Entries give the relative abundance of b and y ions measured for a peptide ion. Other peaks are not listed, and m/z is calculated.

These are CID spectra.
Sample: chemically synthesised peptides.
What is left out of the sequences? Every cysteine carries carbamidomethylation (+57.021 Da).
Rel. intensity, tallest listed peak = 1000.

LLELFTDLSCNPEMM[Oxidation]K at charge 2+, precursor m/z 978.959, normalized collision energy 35
294.1482 22 <y2> | 356.2180 88 <b3> | 425.1887 147 <y3> | 469.3021 66 <b4> |
506.6985 6 <y8 2+> | 554.2313 64 <y4> | 563.2405 3 <y9 2+> | 616.3705 120 <b5> |
651.2841 811 <y5> | 671.2778 18 <y11 2+> | 717.4182 99 <b6> | 744.8120 20 <y12 2+> |
765.3270 424 <y6> | 801.3541 102 <y13 2+> | 832.4451 263 <b7> | 865.8754 90 <y14 2+> |
922.4174 51 <y15 2+> | 925.3576 605 <y7> | 945.5292 407 <b8> | 1012.3896 1000 <y8> |
1032.5612 199 <b9> | 1125.4738 305 <y9> | 1192.5918 136 <b10> | 1240.5006 362 <y10> |
1306.6348 344 <b11> | 1341.5483 489 <y11> | 1403.6875 28 <b12> | 1488.6167 262 <y12> |
1532.7301 138 <b13> | 1601.7008 74 <y13> | 1663.7706 64 <b14> | 1730.7434 10 <y14> |
1810.8060 58 <b15>

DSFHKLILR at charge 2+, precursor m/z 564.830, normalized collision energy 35
175.1190 139 <y1> | 203.0663 5 <b2> | 244.1004 3 <b4 2+> | 288.2030 107 <y2> |
308.1479 15 <b5 2+> | 350.1347 4 <b3> | 390.2661 412 <y6 2+> | 401.2871 200 <y3> |
421.2320 7 <b7 2+> | 463.8004 328 <y7 2+> | 487.1936 369 <b4> | 507.3164 1000 <y8 2+> |
514.3712 603 <y4> | 615.2885 137 <b5> | 642.4661 586 <y5> | 728.3726 93 <b6> |
779.5250 216 <y6> | 841.4567 61 <b7> | 926.5934 29 <y7> | 954.5407 87 <b8>

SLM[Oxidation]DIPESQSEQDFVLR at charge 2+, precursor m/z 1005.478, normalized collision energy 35
288.2030 6 <y2> | 348.1588 16 <b3> | 387.2714 20 <y3> | 463.1857 99 <b4> |
534.3398 28 <y4> | 576.2698 206 <b5> | 649.3668 29 <y5> | 669.3203 1 <y11 2+> |
673.3225 4 <b6> | 717.8466 30 <y12 2+> | 774.3887 29 <y13 2+> | 777.4254 33 <y6> |
802.3651 16 <b7> | 889.3972 15 <b8> | 905.4198 42 <y15 2+> | 906.4680 32 <y7> |
961.9619 3 <y16 2+> | 993.5000 78 <y8> | 1017.4557 9 <b9> | 1104.4878 12 <b10> |
1121.5586 27 <y9> | 1208.5906 60 <y10> | 1233.5304 12 <b11> | 1337.6332 13 <y11> |
1361.5890 15 <b12> | 1434.6859 1000 <y12> | 1476.6158 14 <b13> | 1547.7700 15 <y13> |
1623.6843 16 <b14> | 1662.7970 20 <y14> | 1722.7527 23 <b15> | 1809.8324 1 <y15> |
1835.8368 18 <b16>

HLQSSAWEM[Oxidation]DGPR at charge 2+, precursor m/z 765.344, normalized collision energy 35
251.1503 474 <b2> | 272.1717 19 <y2> | 329.1932 667 <y3> | 379.2088 88 <b3> |
444.2201 32 <y4> | 466.2408 62 <b4> | 470.2196 10 <b8 2+> | 489.2109 13 <y8 2+> |
532.7269 4 <y9 2+> | 553.2729 54 <b5> | 576.2429 15 <y10 2+> | 591.2555 155 <y5> |
601.2507 13 <b10 2+> | 624.3100 134 <b6> | 640.2722 28 <y11 2+> | 696.8143 119 <y12 2+> |
720.2981 214 <y6> | 810.3893 128 <b7> | 906.3774 365 <y7> | 939.4319 158 <b8> |
977.4146 250 <y8> | 1064.4465 214 <y9> | 1086.4673 31 <b9> | 1151.4786 678 <y10> |
1201.4943 608 <b10> | 1258.5157 14 <b11> | 1279.5372 1000 <y11> | 1355.5685 12 <b12> |
1392.6212 90 <y12>

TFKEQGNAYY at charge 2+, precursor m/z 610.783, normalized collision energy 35
182.0812 145 <y1> | 249.1234 241 <b2> | 317.6634 3 <b5 2+> | 345.1445 584 <y2> |
346.1741 54 <b6 2+> | 377.2183 111 <b3> | 403.1956 16 <b7 2+> | 416.1816 103 <y3> |
438.7141 100 <b8 2+> | 486.7247 10 <y8 2+> | 506.2609 833 <b4> | 520.2458 1000 <b9 2+> |
530.2245 18 <y4> | 560.2589 46 <y9 2+> | 587.2460 251 <y5> | 634.3195 380 <b5> |
691.3409 88 <b6> | 715.3046 118 <y6> | 805.3839 202 <b7> | 844.3472 198 <y7> |
876.4210 794 <b8> | 972.4421 883 <y8> | 1039.4844 615 <b9> | 1119.5105 13 <y9>

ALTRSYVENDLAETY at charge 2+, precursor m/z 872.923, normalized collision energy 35
283.1288 133 <y2> | 286.1761 3 <b3> | 396.2242 1 <b7 2+> | 412.1714 41 <y3> |
442.2773 27 <b4> | 483.2086 41 <y4> | 529.3093 15 <b5> | 575.2804 16 <b10 2+> |
596.2926 32 <y5> | 631.8224 49 <b11 2+> | 667.3409 126 <b12 2+> | 692.3726 121 <b6> |
711.3196 31 <y6> | 730.3386 6 <y12 2+> | 731.8622 364 <b13 2+> | 780.8625 43 <y13 2+> |
782.3861 1000 <b14 2+> | 791.4410 421 <b7> | 825.3625 78 <y7> | 837.4045 9 <y14 2+> |
920.4836 162 <b8> | 954.4051 199 <y8> | 1034.5265 134 <b9> | 1053.4735 77 <y9> |
1149.5535 117 <b10> | 1216.5369 19 <y10> | 1262.6376 423 <b11> | 1303.5688 21 <y11> |
1333.6747 418 <b12> | 1462.7173 447 <b13> | 1560.7177 4 <y13> | 1563.7649 5 <b14>

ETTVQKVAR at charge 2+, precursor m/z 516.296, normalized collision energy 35
175.1190 161 <y1> | 231.0975 120 <b2> | 237.1634 4 <y4 2+> | 246.1561 361 <y2> |
301.1927 50 <y5 2+> | 332.1452 58 <b3> | 344.1872 9 <b6 2+> | 345.2245 454 <y3> |
350.7269 121 <y6 2+> | 393.7214 10 <b7 2+> | 401.2507 754 <y7 2+> | 429.2400 29 <b8 2+> |
431.2137 64 <b4> | 451.7745 812 <y8 2+> | 473.3195 619 <y4> | 559.2722 39 <b5> |
601.3780 1000 <y5> | 687.3672 24 <b6> | 700.4464 300 <y6> | 786.4356 81 <b7> |
801.4941 251 <y7> | 857.4727 120 <b8> | 902.5418 3 <y8>

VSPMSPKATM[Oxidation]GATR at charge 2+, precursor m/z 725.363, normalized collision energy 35
276.1666 3 <y2> | 284.1605 5 <b3> | 347.2037 3 <y3> | 362.1763 1 <y7 2+> |
364.1940 1 <b7 2+> | 404.2252 13 <y4> | 415.2010 5 <b4> | 426.2238 24 <y8 2+> |
450.2364 1 <b9 2+> | 474.7502 58 <y9 2+> | 502.2330 22 <b5> | 518.2662 94 <y10 2+> |
551.2606 13 <y5> | 552.2648 6 <b11 2+> | 632.3129 1000 <y12 2+> | 638.3073 15 <b13 2+> |
652.3083 33 <y6> | 675.8289 152 <y13 2+> | 723.3454 1 <y7> | 798.4178 9 <b8> |
851.4404 17 <y8> | 899.4655 5 <b9> | 948.4931 286 <y9> | 1035.5251 85 <y10> |
1046.5009 5 <b10> | 1103.5223 4 <b11> | 1166.5657 23 <y11> | 1174.5594 5 <b12> |
1263.6184 23 <y12> | 1275.6072 11 <b13> | 1350.6504 1 <y13>

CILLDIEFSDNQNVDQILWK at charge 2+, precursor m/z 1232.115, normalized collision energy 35
387.2061 109 <b3> | 446.2762 443 <y3> | 500.2901 92 <b4> | 559.3602 183 <y4> |
615.3171 218 <b5> | 629.3329 27 <y10 2+> | 687.4188 159 <y5> | 728.4011 191 <b6> |
730.3624 35 <y12 2+> | 802.4457 777 <y6> | 857.4437 292 <b7> | 868.4179 12 <y14 2+> |
901.5142 193 <y7> | 924.9600 14 <y15 2+> | 1004.5121 333 <b8> | 1015.5571 669 <y8> |
1039.0155 29 <y17 2+> | 1091.5442 166 <b9> | 1143.6157 212 <y9> | 1152.0995 12 <y19 2+> |
1206.5710 191 <b10> | 1257.6586 333 <y10> | 1320.6140 114 <b11> | 1372.6855 462 <y11> |
1448.6726 275 <b12> | 1459.7175 1000 <y12> | 1562.7156 87 <b13> | 1606.7860 664 <y13> |
1661.7839 303 <b14> | 1735.8286 393 <y14> | 1776.8109 95 <b15> | 1848.9126 87 <y15> |
1904.8695 104 <b16> | 1963.9396 145 <y16>

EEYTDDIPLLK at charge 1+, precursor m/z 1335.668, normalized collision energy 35
373.2809 1 <y3> | 422.1558 7 <b3> | 470.3337 1000 <y4> | 523.2035 5 <b4> |
583.4178 454 <y5> | 638.2304 12 <b5> | 698.4447 211 <y6> | 753.2574 55 <b6> |
813.4716 52 <y7> | 866.3414 129 <b7> | 914.5193 68 <y8> | 963.3942 73 <b8> |
1076.4783 267 <b9> | 1077.5826 248 <y9> | 1189.5623 171 <b10> | 1206.6252 70 <y10>

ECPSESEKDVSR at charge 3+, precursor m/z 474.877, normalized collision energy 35
175.1190 7 <y1> | 181.1133 12 <y3 2+> | 262.1510 17 <y2> | 290.0805 45 <b2> |
361.2194 20 <y3> | 367.1956 7 <y6 2+> | 387.1333 5 <b3> | 410.7116 107 <y7 2+> |
475.2329 2 <y8 2+> | 476.2463 1 <y4> | 518.7489 56 <y9 2+> | 531.7059 5 <b9 2+> |
567.2753 1000 <y10 2+> | 603.2079 10 <b5> | 604.3413 11 <y5> | 624.7561 7 <b11 2+> |
647.2906 12 <y11 2+> | 690.2399 1 <b6> | 733.3839 1 <y6> | 819.2825 2 <b7> |
820.4159 2 <y7> | 947.3775 1 <b8>